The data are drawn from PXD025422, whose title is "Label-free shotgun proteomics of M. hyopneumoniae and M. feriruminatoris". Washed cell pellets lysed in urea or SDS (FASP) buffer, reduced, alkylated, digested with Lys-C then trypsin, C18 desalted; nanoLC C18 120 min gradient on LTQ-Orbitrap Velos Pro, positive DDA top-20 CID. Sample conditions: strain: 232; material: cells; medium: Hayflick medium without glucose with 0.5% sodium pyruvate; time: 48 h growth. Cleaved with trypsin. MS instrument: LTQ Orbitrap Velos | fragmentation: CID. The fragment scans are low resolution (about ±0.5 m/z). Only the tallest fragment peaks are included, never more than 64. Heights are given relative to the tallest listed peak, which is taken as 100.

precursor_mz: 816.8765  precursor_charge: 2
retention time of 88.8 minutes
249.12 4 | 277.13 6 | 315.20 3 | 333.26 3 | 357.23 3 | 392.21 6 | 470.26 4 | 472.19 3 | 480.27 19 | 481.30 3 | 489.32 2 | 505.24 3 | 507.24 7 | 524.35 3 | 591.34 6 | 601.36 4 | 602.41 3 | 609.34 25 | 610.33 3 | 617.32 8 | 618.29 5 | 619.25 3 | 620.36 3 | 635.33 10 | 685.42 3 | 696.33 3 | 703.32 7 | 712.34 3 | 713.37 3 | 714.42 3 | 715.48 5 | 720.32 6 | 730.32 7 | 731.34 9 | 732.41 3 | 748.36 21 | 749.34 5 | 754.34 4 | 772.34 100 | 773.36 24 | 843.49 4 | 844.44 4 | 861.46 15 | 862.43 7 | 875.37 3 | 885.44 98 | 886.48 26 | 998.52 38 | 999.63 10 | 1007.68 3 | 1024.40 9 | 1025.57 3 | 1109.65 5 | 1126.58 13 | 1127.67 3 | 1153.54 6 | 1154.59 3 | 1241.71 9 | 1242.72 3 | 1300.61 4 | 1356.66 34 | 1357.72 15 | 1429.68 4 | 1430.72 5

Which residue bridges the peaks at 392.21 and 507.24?
Between the peaks lies a gap of 115.03, matching aspartate (D), for which the residue mass is 115.03.

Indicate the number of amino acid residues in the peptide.
The peptide is 13 residues long.

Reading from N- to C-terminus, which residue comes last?
The residue is lysine (K).

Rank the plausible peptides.
FEDDQIIYEFEGK
ID confidence: almost certain

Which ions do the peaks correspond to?
249.12 [a(2)]; 277.13 [b(2)]; 315.20 [y(3)-H2O]; 333.26 [y(3)]; 392.21 [b(3)]; 480.27 [y(4)]; 481.30 [y(4) iso1]; 489.32 [b(4)-H2O]; 507.24 [b(4)]; 591.34 [y(5)-H2O]; 609.34 [y(5)]; 610.33 [y(5) iso1]; 617.32 [b(5)-H2O]; 635.33 [b(5)]; 720.32 [a(6)]; 730.32 [b(6)-H2O]; 731.34 [b(6)-NH3]; 732.41 [b(6)-NH3 iso1]; 748.36 [b(6)]; 749.34 [b(6) iso1]; 754.34 [y(6)-H2O]; 772.34 [y(6)]; 773.36 [y(6) iso1]; 843.49 [b(7)-H2O]; 861.46 [b(7)]; 862.43 [b(7) iso1]; 885.44 [y(7)]; 886.48 [y(7) iso1]; 998.52 [y(8)]; 999.63 [y(8) iso1]; 1024.40 [b(8)]; 1025.57 [b(8) iso1]; 1109.65 [y(9)-NH3]; 1126.58 [y(9)]; 1127.67 [y(9) iso1]; 1153.54 [b(9)]; 1154.59 [b(9) iso1]; 1241.71 [y(10)]; 1242.72 [y(10) iso1]; 1300.61 [b(10)]; 1356.66 [y(11)]; 1357.72 [y(11) iso1]; 1429.68 [b(11)]; 1430.72 [b(11) iso1]

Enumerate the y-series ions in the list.
y3, y4, y5, y6, y7, y8, y9, y10 and y11.

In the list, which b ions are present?
b2, b3, b4, b5, b6, b7, b8, b9, b10 and b11.

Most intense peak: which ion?
The peak at m/z 772.34 is the ion y(6), which here means the last 6 residues (YEFEGK), charge 1+.